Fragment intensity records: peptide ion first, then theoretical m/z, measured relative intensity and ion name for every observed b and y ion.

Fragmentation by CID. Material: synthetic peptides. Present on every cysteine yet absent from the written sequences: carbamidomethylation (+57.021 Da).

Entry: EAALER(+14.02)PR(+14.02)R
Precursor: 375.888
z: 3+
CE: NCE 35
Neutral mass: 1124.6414
M/Z	Height %	label
173.121	9.0	y2^2
175.119	4.0	y1
201.087	7.0	b2
221.648	4.0	y3^2
272.124	2.0	b3
306.706	59.0	y4^2
342.687	1.0	b6^2
345.236	2.0	y2
385.208	2.0	b4
427.770	25.0	y6^2
442.288	3.0	y3
463.288	100.0	y7^2
476.272	7.0	b8^2
498.807	22.0	y8^2
514.251	3.0	b5

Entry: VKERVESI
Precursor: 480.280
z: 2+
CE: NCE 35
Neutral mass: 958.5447
M/Z	Height %	label
219.134	14.0	y2
228.171	17.0	b2
257.161	1.0	b4^2
348.177	3.0	y3
357.213	12.0	b3
371.216	17.0	b6^2
414.732	42.0	b7^2
430.745	55.0	y7^2
447.245	1.0	y4
513.314	4.0	b4
603.346	21.0	y5
612.383	8.0	b5
732.389	100.0	y6
741.425	30.0	b6
828.457	8.0	b7
860.484	3.0	y7

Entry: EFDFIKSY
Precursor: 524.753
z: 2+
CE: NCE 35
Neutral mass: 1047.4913
M/Z	Height %	label
182.081	21.0	y1
255.650	2.0	y4^2
269.113	19.0	y2
277.118	3.0	b2
329.184	1.0	y5^2
386.697	3.0	y6^2
390.700	1.0	b6^2
392.145	3.0	b3
397.208	100.0	y3
434.216	13.0	b7^2
460.232	1.0	y7^2
510.292	36.0	y4
539.214	2.0	b4
652.298	6.0	b5
657.361	9.0	y5
772.388	22.0	y6
780.393	3.0	b6
867.425	12.0	b7

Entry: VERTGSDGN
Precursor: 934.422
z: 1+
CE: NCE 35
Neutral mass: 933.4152
M/Z	Height %	label
385.219	2.0	b3
706.311	10.0	y7
745.348	100.0	b7
802.369	7.0	b8

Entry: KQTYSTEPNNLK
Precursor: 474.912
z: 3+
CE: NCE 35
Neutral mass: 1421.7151
M/Z	Height %	label
293.171	41.0	y5^2
355.179	2.0	b6^2
358.208	5.0	b3
408.217	4.0	y7^2
419.701	54.0	b7^2
451.733	2.0	y8^2
488.283	1.0	y4
521.272	3.0	b4
582.270	2.0	b10^2
585.336	100.0	y5
608.304	6.0	b5
638.812	3.0	b11^2
709.352	6.0	b6
714.378	6.0	y6
838.394	13.0	b7

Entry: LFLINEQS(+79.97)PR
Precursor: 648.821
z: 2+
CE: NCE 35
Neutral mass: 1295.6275
M/Z	Height %	label
261.160	49.0	b2
272.172	32.0	y2
374.244	60.0	b3
405.661	5.0	y6^2
439.170	37.0	y3
462.203	5.0	y7^2
487.328	27.0	b4
518.745	54.0	y8^2
567.229	21.0	y4
592.279	17.0	y9^2
601.371	12.0	b5
696.271	16.0	y5
730.413	9.0	b6
810.314	100.0	y6
858.472	14.0	b7
923.398	46.0	y7
1025.470	1.0	b8
1036.482	37.0	y8
1122.523	2.0	b9
1183.551	1.0	y9

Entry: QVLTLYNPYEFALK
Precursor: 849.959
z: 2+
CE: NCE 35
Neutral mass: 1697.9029
M/Z	Height %	label
331.234	4.8	y3
341.218	4.8	b3
434.234	2.4	y7^2
442.266	4.8	b4
478.302	7.1	y4
491.256	4.8	y8^2
555.350	14.3	b5
572.787	4.8	y9^2
607.345	7.1	y5
629.329	4.8	y10^2
679.853	7.1	y11^2
718.413	23.8	b6
736.395	11.9	y12^2
770.408	4.8	y6
785.929	16.7	y13^2
832.456	78.6	b7
867.461	40.5	y7
981.504	81.0	y8
1092.572	2.4	b9
1144.567	100.0	y9
1221.615	4.8	b10
1257.651	19.0	y10
1358.699	19.0	y11
1368.683	11.9	b11
1439.721	2.4	b12
1471.783	16.7	y12
1552.805	4.8	b13

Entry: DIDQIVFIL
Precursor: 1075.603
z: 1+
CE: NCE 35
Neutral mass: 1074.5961
M/Z	Height %	label
472.204	1.0	b4
585.288	5.0	b5
684.356	8.0	b6
732.465	2.0	y6
831.425	34.0	b7
944.509	100.0	b8

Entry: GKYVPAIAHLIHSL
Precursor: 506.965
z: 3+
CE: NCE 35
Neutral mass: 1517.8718
M/Z	Height %	label
186.124	13.0	b2
219.134	7.0	y2
224.631	2.0	b4^2
235.142	5.0	y4^2
291.684	2.0	y5^2
308.676	1.0	b6^2
349.187	8.0	b3
356.193	8.0	y3
360.214	9.0	y6^2
365.218	6.0	b7^2
395.732	8.0	y7^2
400.737	8.0	b8^2
448.255	19.0	b4
452.274	5.0	y8^2
469.277	70.0	y4
487.793	72.0	y9^2
525.808	6.0	b10^2
536.319	94.0	y10^2
545.308	10.0	b5
582.361	19.0	y5
585.853	16.0	y11^2
616.345	23.0	b6
650.880	32.0	b12^2
667.385	100.0	y12^2
694.396	38.0	b13^2
719.420	8.0	y6
729.429	13.0	b7
731.432	7.0	y13^2
790.457	5.0	y7
800.466	7.0	b8
903.541	1.0	y8
1071.631	6.0	y10

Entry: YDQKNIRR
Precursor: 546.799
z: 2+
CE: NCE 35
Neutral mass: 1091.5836
M/Z	Height %	label
175.119	4.0	y1
343.725	1.0	y5^2
407.754	100.0	y6^2
465.267	2.0	y7^2
918.479	6.0	b7

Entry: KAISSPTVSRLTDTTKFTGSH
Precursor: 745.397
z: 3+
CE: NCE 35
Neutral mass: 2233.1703
M/Z	Height %	label
243.109	2.0	y2
300.130	3.0	y3
313.223	3.0	b3
389.198	3.0	y7^2
400.255	3.0	b4
401.178	6.0	y4
439.722	6.0	y8^2
487.287	8.0	b5
497.235	2.0	y9^2
514.298	1.0	b10^2
548.246	10.0	y5
570.840	3.0	b11^2
584.340	3.0	b6
604.301	3.0	y11^2
621.364	4.0	b12^2
676.341	8.0	y6
678.878	49.0	b13^2
682.352	6.0	y12^2
685.388	5.0	b7
725.868	9.0	y13^2
729.402	12.0	b14^2
775.402	3.0	y14^2
777.389	4.0	y7
779.925	2.0	b15^2
784.456	3.0	b8
825.926	3.0	y15^2
843.973	7.0	b16^2
871.488	3.0	b9
874.452	59.0	y16^2
878.437	28.0	y8
917.507	26.0	b17^2
961.484	85.0	y18^2
968.031	8.0	b18^2
993.464	3.0	y9
996.542	14.0	b19^2
1018.026	82.0	y19^2
1027.589	1.0	b10
1040.058	20.0	b20^2
1053.545	100.0	y20^2
1094.511	1.0	y10
1207.595	2.0	y11
1356.748	3.0	b13